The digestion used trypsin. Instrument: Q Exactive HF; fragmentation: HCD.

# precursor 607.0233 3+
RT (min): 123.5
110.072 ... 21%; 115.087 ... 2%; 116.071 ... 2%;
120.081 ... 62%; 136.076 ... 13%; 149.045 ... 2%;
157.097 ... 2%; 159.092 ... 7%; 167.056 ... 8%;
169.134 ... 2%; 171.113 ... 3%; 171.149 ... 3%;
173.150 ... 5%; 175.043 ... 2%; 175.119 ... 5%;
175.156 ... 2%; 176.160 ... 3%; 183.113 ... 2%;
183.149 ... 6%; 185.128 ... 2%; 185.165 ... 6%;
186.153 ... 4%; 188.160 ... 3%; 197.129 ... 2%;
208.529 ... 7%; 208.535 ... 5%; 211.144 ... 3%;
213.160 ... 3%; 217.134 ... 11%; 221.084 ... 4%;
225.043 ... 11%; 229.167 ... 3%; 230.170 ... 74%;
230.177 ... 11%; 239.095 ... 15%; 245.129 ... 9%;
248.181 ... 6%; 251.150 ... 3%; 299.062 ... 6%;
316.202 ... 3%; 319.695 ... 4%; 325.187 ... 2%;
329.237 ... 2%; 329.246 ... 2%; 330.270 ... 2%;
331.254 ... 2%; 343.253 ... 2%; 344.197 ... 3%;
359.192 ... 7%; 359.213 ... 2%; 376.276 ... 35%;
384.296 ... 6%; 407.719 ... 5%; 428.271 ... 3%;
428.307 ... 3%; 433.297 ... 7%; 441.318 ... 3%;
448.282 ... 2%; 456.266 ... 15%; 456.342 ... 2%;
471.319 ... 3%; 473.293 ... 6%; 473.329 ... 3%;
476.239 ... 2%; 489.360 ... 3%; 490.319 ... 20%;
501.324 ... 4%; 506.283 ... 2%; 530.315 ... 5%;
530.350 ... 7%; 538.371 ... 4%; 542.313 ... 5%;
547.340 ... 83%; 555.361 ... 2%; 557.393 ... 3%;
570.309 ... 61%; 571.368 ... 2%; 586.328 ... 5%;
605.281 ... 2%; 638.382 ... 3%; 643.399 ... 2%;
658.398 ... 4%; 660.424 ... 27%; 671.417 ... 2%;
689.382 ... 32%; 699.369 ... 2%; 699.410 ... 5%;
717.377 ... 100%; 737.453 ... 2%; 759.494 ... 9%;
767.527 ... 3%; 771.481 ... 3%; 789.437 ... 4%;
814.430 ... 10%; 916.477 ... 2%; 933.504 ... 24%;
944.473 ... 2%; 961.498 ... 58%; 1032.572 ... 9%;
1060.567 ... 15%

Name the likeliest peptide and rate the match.
  [TMT6plex]-PENFPFVVLGNK[TMT6plex] [99%]

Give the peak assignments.
120.081 → Imm-F
171.113 → int LG
185.165 → int VL-CO
213.160 → int VL
217.134 → int FP-CO
230.170 → cleaved tag
245.129 → int FP
344.197 → int PFV
376.276 → y1
428.271 → a2
456.266 → b2
473.293 → y2-NH3
490.319 → y2
530.315 → y3-NH3
542.313 → a3
547.340 → y3
570.309 → b3
643.399 → y4-NH3
660.424 → y4
689.382 → a4
699.369 → b4-H2O
717.377 → b4
759.494 → y5
814.430 → b5
933.504 → a6
944.473 → b6-NH3
961.498 → b6
1032.572 → a7
1060.567 → b7

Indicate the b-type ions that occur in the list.
b2, b3, b4, b5, b6 and b7.

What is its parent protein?
Ras-related protein Rab-7a (RAB7A, P51149), residues 115 to 126.

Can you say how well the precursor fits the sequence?
The m/z should be 607.0221 in theory, so the error is +1.9 ppm.

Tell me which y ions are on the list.
y1, y2, y3, y4 and y5.